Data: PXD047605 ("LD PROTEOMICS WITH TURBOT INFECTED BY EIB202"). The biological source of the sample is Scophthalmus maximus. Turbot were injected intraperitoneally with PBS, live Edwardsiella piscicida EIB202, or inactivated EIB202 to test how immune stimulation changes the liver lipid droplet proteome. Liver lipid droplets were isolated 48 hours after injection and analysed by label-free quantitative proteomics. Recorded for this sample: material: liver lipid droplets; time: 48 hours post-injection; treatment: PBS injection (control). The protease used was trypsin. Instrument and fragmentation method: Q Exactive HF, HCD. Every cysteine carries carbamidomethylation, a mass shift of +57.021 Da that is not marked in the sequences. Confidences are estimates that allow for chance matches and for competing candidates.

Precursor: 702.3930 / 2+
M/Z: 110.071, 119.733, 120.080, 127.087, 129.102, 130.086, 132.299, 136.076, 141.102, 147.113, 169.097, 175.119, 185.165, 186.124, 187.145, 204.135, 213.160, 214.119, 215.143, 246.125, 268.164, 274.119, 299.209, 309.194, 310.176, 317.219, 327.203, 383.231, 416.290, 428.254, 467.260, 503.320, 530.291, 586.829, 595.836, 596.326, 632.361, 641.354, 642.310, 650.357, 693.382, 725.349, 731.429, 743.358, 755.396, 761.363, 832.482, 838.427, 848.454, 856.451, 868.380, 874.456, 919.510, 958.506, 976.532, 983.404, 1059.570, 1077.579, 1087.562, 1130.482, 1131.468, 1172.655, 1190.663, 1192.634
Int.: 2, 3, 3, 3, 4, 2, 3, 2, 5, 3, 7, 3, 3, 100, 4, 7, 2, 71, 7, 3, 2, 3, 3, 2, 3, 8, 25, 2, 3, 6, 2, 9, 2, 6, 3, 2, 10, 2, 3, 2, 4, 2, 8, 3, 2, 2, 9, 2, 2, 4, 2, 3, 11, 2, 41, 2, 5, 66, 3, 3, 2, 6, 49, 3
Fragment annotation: y1 +K 147.11; y2 +G 204.14; y3 +L 317.22; y4 +V 416.29; y5 +S 503.32; y6 +E 632.36; y7 +V 731.43; y8 +T 832.48; y9 +S 919.51; y10 +G 976.53; y11 +T 1077.58; y12 +L 1190.66; y12++ 595.84; b2 +NV 214.12; b3 +L 327.20; b4 +T 428.25; b11 1087.56; y1-H2O 129.10; y1-NH3 130.09; y11-H2O 1059.57; y11-H2O++ 530.29; y12-H2O 1172.66; y12-H2O++ 586.83; b3-H2O 309.19; b3-NH3 310.18; b5-H2O 467.26; b8-NH3 755.40; a2 186.12; a3 299.21; precursor-H2O++ 693.38; internal VL-CO 185.17; internal VL 213.16
Assignment: NVLTGSTVESVLGK 99%
Elemental formula: C60H106N16O22
Bond coverage: 12 of 13
Order not shown by the fragments: N1-V2